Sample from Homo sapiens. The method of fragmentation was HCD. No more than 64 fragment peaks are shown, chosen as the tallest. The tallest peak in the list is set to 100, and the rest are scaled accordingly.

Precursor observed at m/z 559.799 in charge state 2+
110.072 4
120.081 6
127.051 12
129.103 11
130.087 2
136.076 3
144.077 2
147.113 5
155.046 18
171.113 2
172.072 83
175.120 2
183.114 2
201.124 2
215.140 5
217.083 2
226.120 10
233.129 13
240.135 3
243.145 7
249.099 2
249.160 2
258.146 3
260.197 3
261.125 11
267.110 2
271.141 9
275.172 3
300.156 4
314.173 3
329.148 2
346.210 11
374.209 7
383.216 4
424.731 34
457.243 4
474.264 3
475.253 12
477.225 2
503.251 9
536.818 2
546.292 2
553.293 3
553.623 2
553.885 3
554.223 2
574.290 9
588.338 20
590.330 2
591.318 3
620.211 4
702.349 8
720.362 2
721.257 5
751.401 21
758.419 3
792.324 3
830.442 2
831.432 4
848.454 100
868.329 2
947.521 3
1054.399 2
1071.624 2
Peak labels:
| m/z | ion |
|---|---|
| 129.103 | y1-H2O |
| 130.087 | y1-NH3 |
| 136.076 | Imm-Y |
| 144.077 | a2 |
| 147.113 | y1 |
| 155.046 | b2-NH3 |
| 172.072 | b2 |
| 233.129 | int. PY-CO |
| 243.145 | a3 |
| 258.146 | y2-NH3 |
| 261.125 | int. PY |
| 271.141 | b3 |
| 275.172 | y2 |
| 314.173 | int. LEA |
| 329.148 | int. EAQ |
| 346.210 | y3 |
| 374.209 | int. PYL |
| 424.731 | y7(2+) |
| 457.243 | y4-H2O |
| 474.264 | y8(2+) |
| 475.253 | y4 |
| 503.251 | int. PYLE |
| 574.290 | int. PYLEA |
| 588.338 | y5 |
| 702.349 | int. PYLEAQ |
| 751.401 | y6 |
| 830.442 | y7-H2O |
| 831.432 | y7-NH3 |
| 848.454 | y7 |
| 947.521 | y8 |
Sequence: GNVPYLEAQK 99%
Chemical formula: C50H79N13O16
Share of listed intensity explained: 79%
Cleavages seen: 8 of 9
Organism: Homo sapiens
Measured neutral mass: 1117.583 Da
Stretches of unproven order: G1-N2